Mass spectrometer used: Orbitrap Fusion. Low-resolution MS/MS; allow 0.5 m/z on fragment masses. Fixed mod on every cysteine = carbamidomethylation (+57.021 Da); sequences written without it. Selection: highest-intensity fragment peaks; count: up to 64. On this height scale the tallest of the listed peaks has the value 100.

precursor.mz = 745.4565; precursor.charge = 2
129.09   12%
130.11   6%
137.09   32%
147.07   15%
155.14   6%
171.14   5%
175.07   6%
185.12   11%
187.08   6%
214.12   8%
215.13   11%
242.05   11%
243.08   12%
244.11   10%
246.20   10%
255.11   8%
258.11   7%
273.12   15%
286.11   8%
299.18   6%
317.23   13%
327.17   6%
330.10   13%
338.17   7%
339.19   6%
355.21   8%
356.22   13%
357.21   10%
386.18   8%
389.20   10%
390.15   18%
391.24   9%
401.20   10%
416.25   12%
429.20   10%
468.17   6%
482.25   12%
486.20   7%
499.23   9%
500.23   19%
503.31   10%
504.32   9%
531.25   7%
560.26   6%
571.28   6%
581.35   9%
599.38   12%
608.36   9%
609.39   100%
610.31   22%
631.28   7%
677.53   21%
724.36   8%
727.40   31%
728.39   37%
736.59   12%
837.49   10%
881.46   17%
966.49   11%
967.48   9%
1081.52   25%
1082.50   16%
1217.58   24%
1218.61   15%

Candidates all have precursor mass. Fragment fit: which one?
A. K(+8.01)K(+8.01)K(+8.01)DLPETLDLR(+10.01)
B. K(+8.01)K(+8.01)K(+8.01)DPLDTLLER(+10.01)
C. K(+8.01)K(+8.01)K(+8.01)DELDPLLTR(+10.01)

Option C. Ion matches (b and y): 7 for A, 7 for B and 11 for C.

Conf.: very strong, 99%
Fragment ions:
y5 609.39
y9 1081.52
y10 1217.58
y5 13C 610.31
y11^2 677.53
b7 881.46
y9 13C 1082.50
y10 13C 1218.61
b2 273.12
precursor-H2O^2 736.59
y1 185.12
y8 966.49
y7 837.49
y8 13C 967.48
y6 724.36
b2-H2O 255.11
y2 286.11